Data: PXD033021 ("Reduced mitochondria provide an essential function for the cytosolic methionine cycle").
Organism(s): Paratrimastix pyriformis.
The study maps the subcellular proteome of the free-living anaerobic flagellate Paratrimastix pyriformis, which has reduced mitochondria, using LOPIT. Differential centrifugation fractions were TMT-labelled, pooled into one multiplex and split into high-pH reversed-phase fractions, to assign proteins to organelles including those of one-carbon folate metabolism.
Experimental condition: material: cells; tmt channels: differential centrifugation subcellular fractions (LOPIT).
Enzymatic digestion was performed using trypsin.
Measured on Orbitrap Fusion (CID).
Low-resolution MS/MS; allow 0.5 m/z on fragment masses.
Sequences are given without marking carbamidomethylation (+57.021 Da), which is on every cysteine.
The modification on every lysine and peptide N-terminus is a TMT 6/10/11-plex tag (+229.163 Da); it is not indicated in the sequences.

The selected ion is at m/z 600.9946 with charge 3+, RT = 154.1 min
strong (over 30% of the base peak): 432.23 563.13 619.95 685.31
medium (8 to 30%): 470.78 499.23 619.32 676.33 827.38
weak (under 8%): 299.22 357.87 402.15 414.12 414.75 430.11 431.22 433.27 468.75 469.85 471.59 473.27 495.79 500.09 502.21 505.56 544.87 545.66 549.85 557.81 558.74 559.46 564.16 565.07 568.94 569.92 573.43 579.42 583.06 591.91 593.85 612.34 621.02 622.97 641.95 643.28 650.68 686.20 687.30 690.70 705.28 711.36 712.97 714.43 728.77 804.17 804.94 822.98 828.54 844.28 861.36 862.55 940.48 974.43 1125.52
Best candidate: GDLQALLGQLMPCR
Estimated confidence: 0.99
Runners-up: none close
Calculated monoisotopic mass: 1799.9589 Da
Matched intensity: 75%
Bonds covered: 9 of 13
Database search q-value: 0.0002
Protein match: Neuroblastoma-amplified sequence (PAPYR_3688, A0ABQ8UM75)
Protein's organism: Paratrimastix pyriformis
Annotation:
m/z 402.15: b2
m/z 432.23: y3
m/z 433.27: y3 13C
m/z 470.78: b7++
m/z 499.23: b8++
m/z 563.13: y4
m/z 564.16: y4 13C
m/z 619.95: b10++
m/z 643.28: b4
m/z 676.33: y5
m/z 685.31: b11++
m/z 714.43: b5
m/z 827.38: b6
m/z 828.54: b6 13C
m/z 861.36: y7
m/z 862.55: y7 13C
m/z 940.48: b7
m/z 974.43: y8